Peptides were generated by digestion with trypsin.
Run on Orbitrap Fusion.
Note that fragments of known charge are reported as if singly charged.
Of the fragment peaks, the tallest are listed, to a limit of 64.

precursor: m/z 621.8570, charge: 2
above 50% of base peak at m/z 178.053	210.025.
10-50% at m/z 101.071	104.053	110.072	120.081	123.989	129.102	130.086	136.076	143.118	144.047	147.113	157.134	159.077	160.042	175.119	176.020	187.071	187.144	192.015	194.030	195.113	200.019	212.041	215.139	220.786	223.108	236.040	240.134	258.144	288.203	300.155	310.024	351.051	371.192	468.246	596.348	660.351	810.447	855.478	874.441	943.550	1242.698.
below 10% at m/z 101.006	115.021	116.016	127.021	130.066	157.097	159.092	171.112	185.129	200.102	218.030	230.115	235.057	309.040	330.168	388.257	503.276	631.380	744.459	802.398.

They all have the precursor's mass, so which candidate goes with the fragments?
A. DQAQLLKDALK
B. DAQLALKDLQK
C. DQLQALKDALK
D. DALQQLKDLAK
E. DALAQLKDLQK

Option E, DALAQLKDLQK.

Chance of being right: 0.99
Peaks accounted for: 101.071 (Imm-Q), 129.102 (y1-H2O), 130.086 (y1-NH3), 147.113 (y1), 159.077 (a2), 187.071 (b2), 258.144 (y2-NH3), 300.155 (b3), 371.192 (b4), 388.257 (y3), 503.276 (y4), 631.380 (y5), 744.459 (y6), 855.478 (y7-NH3), 943.550 (y8), 1242.698 (precursor)